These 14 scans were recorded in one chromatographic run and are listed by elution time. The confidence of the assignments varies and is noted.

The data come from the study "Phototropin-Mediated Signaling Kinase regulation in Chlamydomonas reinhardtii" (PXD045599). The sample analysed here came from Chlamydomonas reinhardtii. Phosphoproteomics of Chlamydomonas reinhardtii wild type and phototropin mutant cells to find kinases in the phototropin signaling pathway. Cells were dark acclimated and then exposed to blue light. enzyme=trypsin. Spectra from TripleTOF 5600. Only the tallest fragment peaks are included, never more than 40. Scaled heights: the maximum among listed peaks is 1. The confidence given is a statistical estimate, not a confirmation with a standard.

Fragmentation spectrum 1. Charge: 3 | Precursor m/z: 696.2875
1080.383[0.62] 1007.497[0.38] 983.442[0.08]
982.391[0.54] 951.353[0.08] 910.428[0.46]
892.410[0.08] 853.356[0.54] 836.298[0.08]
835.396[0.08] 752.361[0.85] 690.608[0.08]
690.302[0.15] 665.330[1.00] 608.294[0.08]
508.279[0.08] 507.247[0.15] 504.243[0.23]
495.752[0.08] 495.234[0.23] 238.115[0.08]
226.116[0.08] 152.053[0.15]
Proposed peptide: RGPAGS[+79.9663]DDDEPGTSGTSTSGR (probable, 90%)
Formula: C76H124N27O40P
Explained intensity: 88%
Bonds covered: 7 of 20
Order not fixed by the main ion series: R1-D8, D9-E10, G12-T13, S17-R21
Assigned peaks:
- y5, 507.247
- y6, 608.294
- y7, 665.330
- y8, 752.361
- y10, 910.428
- y11, 1007.497
- y11^2, 504.243
- b8, 836.298
- b10, 1080.383
- y9-H2O, 835.396
- y10-H2O, 892.410
- y11-H2O^2, 495.234
- b9-H3PO4, 853.356
- b10-H3PO4, 982.391
- precursor-NH3^3, 690.608

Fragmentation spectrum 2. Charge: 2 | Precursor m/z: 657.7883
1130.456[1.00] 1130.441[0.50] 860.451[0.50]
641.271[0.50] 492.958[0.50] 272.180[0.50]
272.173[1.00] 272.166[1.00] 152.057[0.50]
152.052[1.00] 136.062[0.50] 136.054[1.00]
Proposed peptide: ALGDESTSTT[+79.9663]PR (uncertain, 60%); ALGDES[+79.9663]TSTTPR (outside chance, 15%); ALGDESTS[+79.9663]TTPR (outside chance, 5%); ALGDEST[+79.9663]STTPR (outside chance, 5%)
Assigned peaks, taking the likeliest candidate:
- y2, 272.173
- y5, 641.271
- y10, 1130.441

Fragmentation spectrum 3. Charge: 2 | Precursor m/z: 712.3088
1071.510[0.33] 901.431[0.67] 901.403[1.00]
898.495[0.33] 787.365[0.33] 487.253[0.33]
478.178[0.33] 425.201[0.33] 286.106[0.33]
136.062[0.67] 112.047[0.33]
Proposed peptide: GAS[+79.9663]GGLGGGGGEPGSAR (probable, 90%)
Formula: C52H87N20O25P
Explained intensity: 40%
Bonds covered: 4 of 16
Order not fixed by the main ion series: G1-G4, G5-L6, G9-E12, P13-R17
Assigned peaks:
- y5, 487.253
- y9, 787.365
- y11, 901.403
- y13, 1071.510

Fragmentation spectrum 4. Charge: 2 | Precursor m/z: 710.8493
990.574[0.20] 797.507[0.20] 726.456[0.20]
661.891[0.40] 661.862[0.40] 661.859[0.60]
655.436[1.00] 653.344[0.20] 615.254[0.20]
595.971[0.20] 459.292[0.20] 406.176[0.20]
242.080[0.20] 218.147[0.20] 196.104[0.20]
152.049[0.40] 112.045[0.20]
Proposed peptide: SS[+79.9663]PNGTAAPVVAAAK (outside chance, 30%); S[+79.9663]SPNGTAAPVVAAAK (outside chance, 15%); SSPNGT[+79.9663]AAPVVAAAK (outside chance, 10%)
Assigned peaks, taking the likeliest candidate:
- y2, 218.147
- y5, 459.292
- y8, 726.456
- precursor-H3PO4^2, 661.859

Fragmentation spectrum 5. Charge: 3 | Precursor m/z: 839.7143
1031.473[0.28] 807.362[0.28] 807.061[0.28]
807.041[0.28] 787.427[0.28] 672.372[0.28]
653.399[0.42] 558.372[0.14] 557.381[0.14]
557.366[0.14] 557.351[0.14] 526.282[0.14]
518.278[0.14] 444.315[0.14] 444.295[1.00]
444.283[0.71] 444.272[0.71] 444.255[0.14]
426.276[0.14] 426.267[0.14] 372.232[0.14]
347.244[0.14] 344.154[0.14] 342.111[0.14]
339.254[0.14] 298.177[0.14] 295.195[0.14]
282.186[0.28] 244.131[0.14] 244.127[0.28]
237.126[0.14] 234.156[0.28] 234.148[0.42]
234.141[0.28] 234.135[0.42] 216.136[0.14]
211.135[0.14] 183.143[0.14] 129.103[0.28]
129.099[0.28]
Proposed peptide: KDKPLATYS[+79.9663]DDGDDEDDLPLSK (uncertain, 55%); KDKPLAT[+79.9663]YSDDGDDEDDLPLSK (outside chance, 25%); KDKPLATY[+79.9663]SDDGDDEDDLPLSK (outside chance, 10%)
Assigned peaks, taking the likeliest candidate:
- y2, 234.148
- y4, 444.283
- y5, 557.366
- y7, 787.427
- y9, 1031.473
- b2, 244.131
- b6, 653.399
- y1-H2O, 129.103
- y4-H2O, 426.267
- a2, 216.136
- precursor-H3PO4^3, 807.041
- internal PLS, 298.177

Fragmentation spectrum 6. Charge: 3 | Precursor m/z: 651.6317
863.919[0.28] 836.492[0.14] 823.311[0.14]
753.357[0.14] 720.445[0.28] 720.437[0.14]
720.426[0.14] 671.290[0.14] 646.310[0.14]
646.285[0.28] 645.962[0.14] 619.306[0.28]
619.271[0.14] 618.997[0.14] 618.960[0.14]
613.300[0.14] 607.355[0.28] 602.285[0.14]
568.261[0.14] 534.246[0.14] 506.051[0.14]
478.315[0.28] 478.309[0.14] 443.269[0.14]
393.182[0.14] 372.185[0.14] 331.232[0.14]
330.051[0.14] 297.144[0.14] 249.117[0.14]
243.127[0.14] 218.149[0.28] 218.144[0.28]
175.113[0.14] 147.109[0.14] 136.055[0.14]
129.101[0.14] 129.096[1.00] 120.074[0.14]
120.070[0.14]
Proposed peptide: KADKDY[+79.9663]DDSDLEFLAK (uncertain, 45%); KADKDYDDS[+79.9663]DLEFLAK (uncertain, 45%)
Assigned peaks, taking the likeliest candidate:
- y2, 218.149
- y3, 331.232
- y4, 478.309
- y5, 607.355
- y6, 720.426
- b4, 443.269
- y10-NH3^2, 568.261
- precursor-H3PO4^3, 618.960

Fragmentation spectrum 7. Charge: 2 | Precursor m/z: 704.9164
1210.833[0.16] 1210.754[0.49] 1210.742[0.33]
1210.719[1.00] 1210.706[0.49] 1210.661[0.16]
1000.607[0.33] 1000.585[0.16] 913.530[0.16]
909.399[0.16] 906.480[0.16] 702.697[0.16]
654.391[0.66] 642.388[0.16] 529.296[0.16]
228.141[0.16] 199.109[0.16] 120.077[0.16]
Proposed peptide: TPPLSGTILPGVTR (probable, 90%)
Formula: C63H109N17O19
Explained intensity: 41%
Bonds covered: 4 of 13
Order not fixed by the main ion series: P3-L4, S5-I8, L9-R14
Assigned peaks:
- y6, 642.388
- y10, 1000.585
- y12, 1210.719
- y13^2, 654.391
- b2, 199.109

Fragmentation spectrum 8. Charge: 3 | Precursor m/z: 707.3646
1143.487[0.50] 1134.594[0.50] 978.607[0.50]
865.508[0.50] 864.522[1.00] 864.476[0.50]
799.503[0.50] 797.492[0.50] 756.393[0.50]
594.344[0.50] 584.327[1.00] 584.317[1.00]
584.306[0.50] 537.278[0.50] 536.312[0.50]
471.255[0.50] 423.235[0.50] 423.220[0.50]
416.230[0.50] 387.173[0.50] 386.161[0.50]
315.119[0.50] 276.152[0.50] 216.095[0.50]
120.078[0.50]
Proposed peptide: GEQAIENGQSEISQILFEK (probable, 90%)
Formula: C91H146N24O34
Explained intensity: 25%
Bonds covered: 6 of 18
Order not fixed by the main ion series: G1-A4, I5-E11, S13-I15, E18-K19
Assigned peaks:
- y2, 276.152
- y3, 423.220
- y4, 536.312
- y7, 864.476
- b4, 386.161
- b11, 1143.487
- imm F, 120.078

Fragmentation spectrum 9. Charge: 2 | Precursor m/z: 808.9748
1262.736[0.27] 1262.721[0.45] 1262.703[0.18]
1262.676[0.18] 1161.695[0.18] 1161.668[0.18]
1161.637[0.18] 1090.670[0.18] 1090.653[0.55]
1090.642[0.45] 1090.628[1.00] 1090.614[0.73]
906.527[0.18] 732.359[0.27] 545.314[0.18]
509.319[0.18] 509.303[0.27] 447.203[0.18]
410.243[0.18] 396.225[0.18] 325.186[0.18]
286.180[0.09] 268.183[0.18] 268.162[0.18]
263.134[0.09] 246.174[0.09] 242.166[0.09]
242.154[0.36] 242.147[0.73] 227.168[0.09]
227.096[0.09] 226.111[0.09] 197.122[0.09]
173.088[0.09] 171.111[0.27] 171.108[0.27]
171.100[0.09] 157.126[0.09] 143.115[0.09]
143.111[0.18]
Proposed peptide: AVALTAPSYVVADLVK (probable, 90%)
Formula: C75H125N17O22
Explained intensity: 27%
Bonds covered: 6 of 15
Order not fixed by the main ion series: A1-V2, P7-S8, Y9-K16
Assigned peaks:
- y8, 906.527
- y10, 1090.614
- y11, 1161.637
- y12, 1262.703
- b2, 171.111
- b3, 242.147
- b6-H2O, 509.303
- a2, 143.115

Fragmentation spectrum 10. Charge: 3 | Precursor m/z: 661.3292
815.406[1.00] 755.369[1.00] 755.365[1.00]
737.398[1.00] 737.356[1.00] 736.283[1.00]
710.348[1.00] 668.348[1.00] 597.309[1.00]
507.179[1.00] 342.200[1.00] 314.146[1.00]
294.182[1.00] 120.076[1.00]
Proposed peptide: APGTGNGISPPFAFNLM[+15.9949]FK (uncertain, 60%)
Assigned peaks:
- y2, 294.182
- y6, 815.406
- b8, 668.348
- b9, 755.369
- b9-H2O, 737.356

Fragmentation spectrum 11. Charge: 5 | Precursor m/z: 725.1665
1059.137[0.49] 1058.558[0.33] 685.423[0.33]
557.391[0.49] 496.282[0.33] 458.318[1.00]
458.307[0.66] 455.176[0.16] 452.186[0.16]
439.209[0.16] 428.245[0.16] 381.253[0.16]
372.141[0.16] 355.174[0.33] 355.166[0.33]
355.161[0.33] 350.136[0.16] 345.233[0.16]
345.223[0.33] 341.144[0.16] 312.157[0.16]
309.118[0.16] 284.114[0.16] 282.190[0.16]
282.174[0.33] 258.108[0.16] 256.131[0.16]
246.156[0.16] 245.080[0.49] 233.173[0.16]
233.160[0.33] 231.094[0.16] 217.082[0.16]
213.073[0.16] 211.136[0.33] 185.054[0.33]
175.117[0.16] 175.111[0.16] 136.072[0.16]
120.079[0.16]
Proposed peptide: FIAPLVADPDVPGEAGGAADLDDEDLDEEQVLVAR (uncertain, 60%)
Assigned peaks:
- y1, 175.117
- y2, 246.156
- y3, 345.223
- y4, 458.307
- y6, 685.423
- y9, 1058.558
- imm F, 120.079

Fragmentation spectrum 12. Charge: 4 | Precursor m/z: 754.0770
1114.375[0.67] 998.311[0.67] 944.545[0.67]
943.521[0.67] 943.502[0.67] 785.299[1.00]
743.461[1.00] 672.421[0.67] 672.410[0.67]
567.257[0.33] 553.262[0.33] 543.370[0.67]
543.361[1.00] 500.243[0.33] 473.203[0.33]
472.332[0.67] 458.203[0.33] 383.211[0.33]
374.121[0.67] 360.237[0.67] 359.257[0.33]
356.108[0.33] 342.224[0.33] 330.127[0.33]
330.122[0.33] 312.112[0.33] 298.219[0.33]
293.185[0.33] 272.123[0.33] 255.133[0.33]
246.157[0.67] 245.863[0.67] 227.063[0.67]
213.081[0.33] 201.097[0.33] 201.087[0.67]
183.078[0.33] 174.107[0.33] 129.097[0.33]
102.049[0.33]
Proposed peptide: RGEDS[+79.9663]EEDEEDAEEAEVAAEAEALLAR (probable, 90%)
Formula: C117H186N33O58P
Explained intensity: 34%
Bonds covered: 7 of 26
Order not fixed by the main ion series: R1-D4, S5-D8, E9-A18, A19-A21, A26-R27
Assigned peaks:
- y2, 246.157
- y4, 472.332
- y5, 543.361
- y6, 672.410
- y9, 943.521
- b4, 458.203
- b8, 998.311
- b7-H3PO4, 785.299
- internal AAE, 272.123
- internal EED-H2O, 356.108
- internal EED, 374.121

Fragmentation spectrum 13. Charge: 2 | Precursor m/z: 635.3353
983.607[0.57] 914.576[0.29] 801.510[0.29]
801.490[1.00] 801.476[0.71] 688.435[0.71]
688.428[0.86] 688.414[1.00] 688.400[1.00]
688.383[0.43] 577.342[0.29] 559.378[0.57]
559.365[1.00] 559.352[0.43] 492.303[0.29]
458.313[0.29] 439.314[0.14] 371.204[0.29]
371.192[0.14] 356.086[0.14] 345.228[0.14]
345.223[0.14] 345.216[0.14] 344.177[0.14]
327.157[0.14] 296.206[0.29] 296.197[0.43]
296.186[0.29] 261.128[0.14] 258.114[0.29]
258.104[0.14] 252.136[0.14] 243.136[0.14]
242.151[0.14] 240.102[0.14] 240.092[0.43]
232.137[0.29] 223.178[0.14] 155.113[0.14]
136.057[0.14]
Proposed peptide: TS[+79.9663]SLLETLLGR (uncertain, 40%); T[+79.9663]SSLLETLLGR (outside chance, 35%); TSS[+79.9663]LLETLLGR (outside chance, 25%)
Assigned peaks, taking the likeliest candidate:
- y2, 232.137
- y3, 345.223
- y4, 458.313
- y5, 559.352
- y6, 688.400
- y7, 801.476
- y8, 914.576
- b3, 356.086
- y9-H2O, 983.607
- y9-H2O^2, 492.303
- b3-H3PO4, 258.104
- b4-H3PO4, 371.192

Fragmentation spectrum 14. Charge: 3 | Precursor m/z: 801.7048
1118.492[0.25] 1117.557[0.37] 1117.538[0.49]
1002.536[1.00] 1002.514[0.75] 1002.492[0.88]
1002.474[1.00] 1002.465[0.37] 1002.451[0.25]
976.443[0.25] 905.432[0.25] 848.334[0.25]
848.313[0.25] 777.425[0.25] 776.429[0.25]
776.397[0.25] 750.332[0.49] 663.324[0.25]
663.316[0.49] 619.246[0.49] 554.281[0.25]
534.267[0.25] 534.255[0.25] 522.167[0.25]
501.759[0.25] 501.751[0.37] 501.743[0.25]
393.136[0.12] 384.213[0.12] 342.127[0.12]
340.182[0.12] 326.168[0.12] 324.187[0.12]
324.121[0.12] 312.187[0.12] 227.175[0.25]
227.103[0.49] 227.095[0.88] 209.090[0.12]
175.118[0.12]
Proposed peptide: EPDS[+79.9663]EPLPEVLDPEIEDMIR (secure, 99%)
Formula: C100H160N23O41PS
Explained intensity: 38%
Bonds covered: 10 of 19
Order not fixed by the main ion series: E1-P2, S4-L7, P8-L11, D17-I19
Assigned peaks:
- y1, 175.118
- y4, 534.267
- y5, 663.316
- y6, 776.397
- y7, 905.432
- y8, 1002.492
- y8^2, 501.751
- y9, 1117.538
- b2, 227.103
- b3, 342.127
- b7, 848.313
- b2-H2O, 209.090
- b3-H2O, 324.121
- b7-H3PO4, 750.332
- b9-H3PO4, 976.443
- internal PEVLD, 554.281